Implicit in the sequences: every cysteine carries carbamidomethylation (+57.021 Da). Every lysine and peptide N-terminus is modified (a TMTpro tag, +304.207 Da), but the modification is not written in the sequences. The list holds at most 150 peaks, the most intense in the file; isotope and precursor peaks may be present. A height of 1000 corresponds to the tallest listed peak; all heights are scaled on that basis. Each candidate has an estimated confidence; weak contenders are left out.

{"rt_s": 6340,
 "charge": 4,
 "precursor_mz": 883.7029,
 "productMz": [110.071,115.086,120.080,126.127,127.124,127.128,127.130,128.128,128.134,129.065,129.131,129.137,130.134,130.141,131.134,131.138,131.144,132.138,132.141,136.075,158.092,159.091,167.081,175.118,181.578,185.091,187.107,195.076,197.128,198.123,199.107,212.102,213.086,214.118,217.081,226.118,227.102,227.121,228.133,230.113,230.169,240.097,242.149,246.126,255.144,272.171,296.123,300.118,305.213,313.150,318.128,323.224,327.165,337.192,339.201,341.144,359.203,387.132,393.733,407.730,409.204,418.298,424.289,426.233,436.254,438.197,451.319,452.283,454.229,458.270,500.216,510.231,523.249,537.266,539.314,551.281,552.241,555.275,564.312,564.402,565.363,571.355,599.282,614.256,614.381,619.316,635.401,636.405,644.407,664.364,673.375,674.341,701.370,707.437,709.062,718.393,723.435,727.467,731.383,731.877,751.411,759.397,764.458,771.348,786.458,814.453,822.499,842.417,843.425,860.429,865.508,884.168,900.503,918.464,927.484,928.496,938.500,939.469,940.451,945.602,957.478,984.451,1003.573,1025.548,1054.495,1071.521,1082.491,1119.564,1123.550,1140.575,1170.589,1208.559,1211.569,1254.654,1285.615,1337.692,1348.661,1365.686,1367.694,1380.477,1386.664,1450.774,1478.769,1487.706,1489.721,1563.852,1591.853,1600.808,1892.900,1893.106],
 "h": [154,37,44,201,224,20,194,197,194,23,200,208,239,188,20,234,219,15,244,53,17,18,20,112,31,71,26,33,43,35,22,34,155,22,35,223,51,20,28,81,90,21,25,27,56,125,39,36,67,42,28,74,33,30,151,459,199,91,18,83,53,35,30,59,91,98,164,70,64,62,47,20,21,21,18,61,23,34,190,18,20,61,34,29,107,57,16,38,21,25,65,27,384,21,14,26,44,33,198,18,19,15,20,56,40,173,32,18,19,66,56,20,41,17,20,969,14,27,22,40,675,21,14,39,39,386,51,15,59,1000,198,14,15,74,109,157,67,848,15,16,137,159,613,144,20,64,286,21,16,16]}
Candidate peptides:
- MQHLNPDPQLIPDQITTDVNPECLVSPR [almost certain, 99%]
Formula: C146[13C]7H248N40[15N]2O49S2; Calculated monoisotopic mass: 3530.7822 Da; Precursor mass error: +0.1 ppm; Share of listed intensity explained: 86%; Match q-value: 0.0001; Protein: Fermitin family homolog 2 (Fermt2, Q8CIB5); Protein positions: 498-525; Precursor neutral mass: 3530.782 Da; Order not shown by the fragments: P12-Q14
Peak annotations: 175.118 is y1+ | 272.171 is y2+ | 359.203 is y3+ | 458.270 is y4+ | 571.355 is y5+ | 731.383 is y6+ | 860.429 is y7+ | 957.478 is y8+ | 1071.521 is y9+ | 1170.589 is y10+ | 1285.615 is y11+ | 1386.664 is y12+ | 1487.706 is y13+ | 1600.808 is y14+ | 436.254 is b1+ | 564.312 is b2+ | 701.370 is b3+ | 814.453 is b4+ | 407.730 is b4++ | 928.496 is b5+ | 1025.548 is b6+ | 1140.575 is b7+ | 619.316 is b8++ | 1365.686 is b9+ | 1478.769 is b10+ | 1591.853 is b11+ | 158.092 is y1-NH3+ | 255.144 is y2-NH3+ | 842.417 is y7-H2O+ | 939.469 is y8-H2O+ | 940.451 is y8-NH3+ | 1054.495 is y9-NH3+ | 1123.550 is b7-NH3+ | 1348.661 is b9-NH3+ | 674.341 is b9-H2O++ | 673.375 is a3+ | 786.458 is a4+ | 900.503 is a5+ | 1337.692 is a9+ | 1450.774 is a10+ | 1563.852 is a11+ | 167.081 is int. SP-H2O | 185.091 is int. SP | 187.107 is int. VS | 198.123 is int. PQ-CO | 199.107 is int. PE-CO | 212.102 is int. NP | 213.086 is int. PD | 214.118 is int. VN | 217.081 is int. TD | 226.118 is int. PQ | 227.102 is int. PE | 228.133 is int. LN | 242.149 is int. QL | 300.118 is int. TTD-H2O | 318.128 is int. TTD | 339.201 is int. PQL | 341.144 is int. DPQ | 387.132 is int. PEC | 438.197 is int. PDPQ | 452.283 is int. PQLI | 454.229 is int. DPQL | 500.216 is int. PECL | 551.281 is int. PDPQL | 555.275 is int. PDQIT | 599.282 is int. PECLV | 664.364 is int. PDPQLI | 110.071 is immonium H | 305.213 is intact tag | 126.127 is reporter ion | 127.124 is reporter ion | 127.128 is reporter ion | 127.130 is reporter ion | 128.128 is reporter ion | 128.134 is reporter ion | 129.131 is reporter ion | 129.137 is reporter ion | 130.134 is reporter ion | 130.141 is reporter ion | 131.134 is reporter ion | 131.138 is reporter ion | 131.144 is reporter ion | 132.138 is reporter ion | 132.141 is reporter ion | 227.121 is int. PQ isotope | 843.425 is y7-H2O+ isotope

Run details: The specimen is from Mus musculus. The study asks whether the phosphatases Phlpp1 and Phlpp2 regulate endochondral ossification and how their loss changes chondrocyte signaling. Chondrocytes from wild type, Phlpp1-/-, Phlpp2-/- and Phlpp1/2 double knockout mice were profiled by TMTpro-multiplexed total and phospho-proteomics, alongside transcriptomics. The sample: material: chondrocytes; extract: total protein (unenriched); fraction: 11. Proteolytic enzyme: trypsin. The mass spectrometer used for acquisition was Orbitrap Fusion Lumos.